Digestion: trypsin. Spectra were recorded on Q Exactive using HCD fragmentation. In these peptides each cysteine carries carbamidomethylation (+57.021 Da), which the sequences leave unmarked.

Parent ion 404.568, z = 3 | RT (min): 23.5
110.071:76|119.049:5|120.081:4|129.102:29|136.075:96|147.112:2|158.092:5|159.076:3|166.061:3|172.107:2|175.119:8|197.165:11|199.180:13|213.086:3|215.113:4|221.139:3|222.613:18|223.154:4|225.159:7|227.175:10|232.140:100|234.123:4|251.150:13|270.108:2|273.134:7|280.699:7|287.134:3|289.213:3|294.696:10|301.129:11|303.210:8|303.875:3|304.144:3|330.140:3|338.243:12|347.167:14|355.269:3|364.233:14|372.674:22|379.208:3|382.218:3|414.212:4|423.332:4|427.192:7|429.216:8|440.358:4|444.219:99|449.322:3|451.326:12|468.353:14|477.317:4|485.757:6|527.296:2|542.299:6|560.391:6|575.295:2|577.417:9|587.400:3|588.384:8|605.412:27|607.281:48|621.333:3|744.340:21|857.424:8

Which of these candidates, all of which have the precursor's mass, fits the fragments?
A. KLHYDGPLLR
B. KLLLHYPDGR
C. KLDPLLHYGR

Candidate B. Number of matched b and y ions: 3 for A, 17 for B and 4 for C.

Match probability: 0.99
Explained peaks:
* 232.14 = y2
* 444.22 = y4
* 136.08 = imm(Y)
* 110.07 = imm(H)
* 607.28 = y5
* 605.41 = b5
* 372.67 = y6²⁺
* 744.34 = y6
* 222.61 = y4²⁺
* 468.35 = b4
* 347.17 = y3
* 364.23 = int(LLH)
* 199.18 = int(LL-CO)
* 251.15 = int(LH)
* 338.24 = b3-NH3
* 451.33 = b4-NH3
* 301.13 = int(HY)
* 294.70 = b5-NH3²⁺
* 227.18 = int(LL)
* 577.42 = a5
* 303.21 = b5²⁺
* 429.22 = y7²⁺
* 175.12 = y1
* 857.42 = y7
* 588.38 = b5-NH3
* 273.13 = int(HY-CO)
* 225.16 = b2-NH3
* 427.19 = y4-NH3
* 542.30 = y9²⁺
* 485.76 = y8²⁺
* 158.09 = y1-NH3
* 223.15 = int(LH-CO)
* 477.32 = int(LLLH)
* 414.21 = int(LHY)
* 440.36 = a4
* 215.11 = y2-NH3
* 213.09 = int(PD)
* 330.14 = y3-NH3
* 355.27 = b3
* 587.40 = b5-H2O
* 304.14 = y5²⁺
* 527.30 = int(LLHY)
* 270.11 = int(PDG)